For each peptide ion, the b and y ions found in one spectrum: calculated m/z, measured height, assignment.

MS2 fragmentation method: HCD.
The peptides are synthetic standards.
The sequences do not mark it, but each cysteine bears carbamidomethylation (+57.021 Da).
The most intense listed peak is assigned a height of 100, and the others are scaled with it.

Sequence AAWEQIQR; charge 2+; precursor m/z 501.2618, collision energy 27
143.081   20 <b2+>
175.119   17 <y1+>
303.178   20 <y2+>
329.161   14 <b3+>
416.262   28 <y3+>
430.225   70 <y6++>
458.203   7 <b4+>
465.743   7 <y7++>
544.320   72 <y4+>
586.262   4 <b5+>
673.363   100 <y5+>
699.346   2 <b6+>
859.442   51 <y6+>
930.479   4 <y7+>

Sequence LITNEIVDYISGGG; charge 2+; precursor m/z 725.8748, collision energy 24
133.061   33 <y2+>
190.082   35 <y3+>
227.175   9 <b2+>
277.114   100 <y4+>
390.198   31 <y5+>
553.262   19 <y6+>
571.309   27 <b5+>
668.289   24 <y7+>
684.393   31 <b6+>
767.357   20 <y8+>
783.461   22 <b7+>
880.441   6 <y9+>
898.488   35 <b8+>
1061.551   57 <b9+>
1174.635   21 <b10+>
1261.667   10 <b11+>

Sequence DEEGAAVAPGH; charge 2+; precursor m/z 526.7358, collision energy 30
156.077   25 <y1+>
245.077   40 <b2+>
310.151   100 <y3+>
374.119   6 <b3+>
381.188   48 <y4+>
431.141   10 <b4+>
480.257   12 <y5+>
551.294   27 <y6+>
622.331   9 <y7+>
679.352   23 <y8+>
808.395   10 <y9+>

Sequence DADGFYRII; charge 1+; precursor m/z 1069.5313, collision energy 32
187.071   1 <b2+>
359.120   6 <b4+>
401.287   1 <y3+>
506.188   9 <b5+>
564.350   2 <y4+>
669.251   2 <b6+>
768.440   100 <y6+>
825.353   15 <b7+>
883.467   2 <y7+>
938.437   4 <b8+>
954.504   39 <y8+>

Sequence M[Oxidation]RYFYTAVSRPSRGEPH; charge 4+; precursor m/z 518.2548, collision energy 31
156.077   68 <y1+>
253.130   64 <y2+>
398.211   9 <y11+++>
431.893   18 <y12+++>
439.697   9 <b6++>
467.207   18 <b3+>
486.248   9 <y13+++>
511.760   18 <y9++>
561.294   45 <y10++>
596.813   100 <y11++>
606.630   82 <b15+++>
614.276   64 <b4+>
638.981   32 <b16+++>
647.337   100 <y12++>
728.868   23 <y13++>
777.339   18 <b5+>
779.379   5 <y7+>